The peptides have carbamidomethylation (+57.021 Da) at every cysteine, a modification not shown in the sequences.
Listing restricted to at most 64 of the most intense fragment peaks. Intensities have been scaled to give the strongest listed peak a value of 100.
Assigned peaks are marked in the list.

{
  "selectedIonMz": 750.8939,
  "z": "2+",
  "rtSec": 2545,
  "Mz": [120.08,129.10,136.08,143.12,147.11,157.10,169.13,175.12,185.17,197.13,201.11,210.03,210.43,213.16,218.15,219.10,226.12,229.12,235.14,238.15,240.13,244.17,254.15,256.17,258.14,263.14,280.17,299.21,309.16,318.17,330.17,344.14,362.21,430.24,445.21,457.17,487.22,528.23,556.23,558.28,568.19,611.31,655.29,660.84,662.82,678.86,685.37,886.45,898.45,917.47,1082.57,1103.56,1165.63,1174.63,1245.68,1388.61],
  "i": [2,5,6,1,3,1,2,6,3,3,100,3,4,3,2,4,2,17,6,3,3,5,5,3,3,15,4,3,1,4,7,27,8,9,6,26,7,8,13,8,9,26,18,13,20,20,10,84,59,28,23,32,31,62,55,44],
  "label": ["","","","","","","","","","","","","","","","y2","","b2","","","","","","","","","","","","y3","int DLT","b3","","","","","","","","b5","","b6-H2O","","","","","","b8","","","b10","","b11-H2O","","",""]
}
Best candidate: DLDLTAKEPVTVEA [98%]
Formula: C65H109N15O25
Precursor error: +0.9 ppm
Matched intensity: 27%
Bonds covered: 7 of 13
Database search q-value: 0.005
From protein: Guanosine nucleotide diphosphate dissociation inhibitor (CHLRE_09g388467v5, A8J146)
Location: 429-442
Taxon: Chlamydomonas reinhardtii

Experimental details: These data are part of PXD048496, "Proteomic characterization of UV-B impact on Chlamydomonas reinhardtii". The sample was obtained from Chlamydomonas reinhardtii. Sample details: material: cells, membrane-enriched pellet; treatment: UV-B; time: 16 h; medium: High Salt Medium. Digestion was done with trypsin. Run on Q Exactive HF.